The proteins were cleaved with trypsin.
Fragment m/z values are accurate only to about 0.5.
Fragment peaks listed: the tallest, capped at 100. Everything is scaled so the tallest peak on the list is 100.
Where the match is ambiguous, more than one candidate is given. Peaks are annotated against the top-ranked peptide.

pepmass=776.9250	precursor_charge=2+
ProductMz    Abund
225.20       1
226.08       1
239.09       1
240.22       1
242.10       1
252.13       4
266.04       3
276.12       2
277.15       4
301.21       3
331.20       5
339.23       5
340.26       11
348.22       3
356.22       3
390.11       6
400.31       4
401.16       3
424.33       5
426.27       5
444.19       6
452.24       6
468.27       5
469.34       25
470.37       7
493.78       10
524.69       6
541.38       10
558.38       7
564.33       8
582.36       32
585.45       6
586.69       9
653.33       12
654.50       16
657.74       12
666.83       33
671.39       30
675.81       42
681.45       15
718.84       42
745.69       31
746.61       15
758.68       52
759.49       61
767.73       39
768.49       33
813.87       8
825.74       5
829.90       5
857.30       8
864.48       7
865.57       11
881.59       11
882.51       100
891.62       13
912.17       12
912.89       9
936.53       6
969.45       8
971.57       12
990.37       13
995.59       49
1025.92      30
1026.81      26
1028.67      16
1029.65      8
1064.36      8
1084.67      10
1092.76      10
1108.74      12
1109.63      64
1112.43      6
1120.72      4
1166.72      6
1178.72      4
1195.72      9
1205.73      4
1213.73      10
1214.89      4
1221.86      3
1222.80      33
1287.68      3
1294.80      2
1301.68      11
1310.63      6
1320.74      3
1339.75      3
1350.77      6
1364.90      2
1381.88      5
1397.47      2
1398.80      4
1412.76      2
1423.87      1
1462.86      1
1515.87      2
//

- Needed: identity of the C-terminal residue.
  Lysine, i.e. K.

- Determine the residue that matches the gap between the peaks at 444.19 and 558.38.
  A gap of 114.19 fits asparagine (N), residue mass 114.04.

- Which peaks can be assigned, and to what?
  * 340.26 = y3
* 469.34 = y4
* 582.36 = y5
* 681.45 = y6
* 882.51 = y8
* 995.59 = y9
* 1109.63 = y10
* 1222.80 = y11
* 1350.77 = y12
* 675.81 = y12²⁺
* 331.20 = b3
* 444.19 = b4
* 558.38 = b5
* 671.39 = b6
* 971.57 = b9
* 1084.67 = b10
* 1213.73 = b11
* 1398.80 = b13
* 452.24 = y4-NH3
* 564.33 = y5-H2O
* 864.48 = y8-H2O
* 865.57 = y8-NH3
* 1205.73 = y11-NH3
* 426.27 = b4-H2O
* 541.38 = b5-NH3
* 653.33 = b6-H2O
* 654.50 = b6-NH3
* 1195.72 = b11-H2O
* 1310.63 = b12-NH3
* 1381.88 = b13-NH3
* 767.73 = precursor-H2O²⁺
* 470.37 = y4 isotope
* 1214.89 = b11 isotope

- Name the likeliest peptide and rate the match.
  TTQLNINSVIENAK[Label:13C(6)15N(2)] (0.99)

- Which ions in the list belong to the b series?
  b3, b4, b5, b6, b9, b10, b11 and b13.

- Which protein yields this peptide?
  Probable inorganic carbon transporter subunit DabA (dabA, A6QEA9), residues 2 to 15.

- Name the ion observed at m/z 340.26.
  At m/z 340.26 the ion is y3, which denotes the last 3 residues (NAK), charge 1+.

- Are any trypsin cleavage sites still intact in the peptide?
  There are none.